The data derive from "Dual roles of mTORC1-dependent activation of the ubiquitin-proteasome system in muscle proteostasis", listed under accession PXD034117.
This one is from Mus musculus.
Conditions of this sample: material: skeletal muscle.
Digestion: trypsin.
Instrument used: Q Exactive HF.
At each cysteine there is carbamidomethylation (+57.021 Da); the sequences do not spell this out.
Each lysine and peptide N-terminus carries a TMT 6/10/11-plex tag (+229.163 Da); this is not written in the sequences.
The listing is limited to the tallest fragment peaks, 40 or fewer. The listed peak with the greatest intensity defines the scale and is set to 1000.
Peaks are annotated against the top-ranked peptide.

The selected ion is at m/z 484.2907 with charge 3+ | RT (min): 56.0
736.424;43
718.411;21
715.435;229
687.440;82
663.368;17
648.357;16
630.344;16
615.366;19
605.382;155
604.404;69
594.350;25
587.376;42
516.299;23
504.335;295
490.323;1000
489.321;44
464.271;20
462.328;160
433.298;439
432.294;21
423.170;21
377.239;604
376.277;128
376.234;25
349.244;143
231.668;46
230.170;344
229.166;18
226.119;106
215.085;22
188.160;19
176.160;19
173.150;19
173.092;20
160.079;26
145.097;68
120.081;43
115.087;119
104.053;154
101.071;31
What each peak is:
376.28: y1 +K
433.30: y2 +G
504.34: y3 +A
605.38: y4 +T
736.42: y5 +M
377.24: b1 +F
490.32: b2 +I
587.38: b3 +P
715.44: b4 +Q
718.41: y5-H2O
349.24: a1
462.33: a2
687.44: a4
145.10: internal TA-CO
173.09: internal TA
226.12: internal PQ
101.07: imm(Q)
104.05: imm(M)
120.08: imm(F)
230.17: tag ion
Suggested sequence: FIPQMTAGK, 0.99
Calculated monoisotopic mass: 1449.8420 Da | Precursor mass error: +5.7 ppm | Matched intensity: 87% | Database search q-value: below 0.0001 | Source protein: Long-chain specific acyl-CoA dehydrogenase, mitochondrial (Acadl, P51174) | Organism: Mus musculus | Observed mass: 1449.850 Da | Order taken from the database: none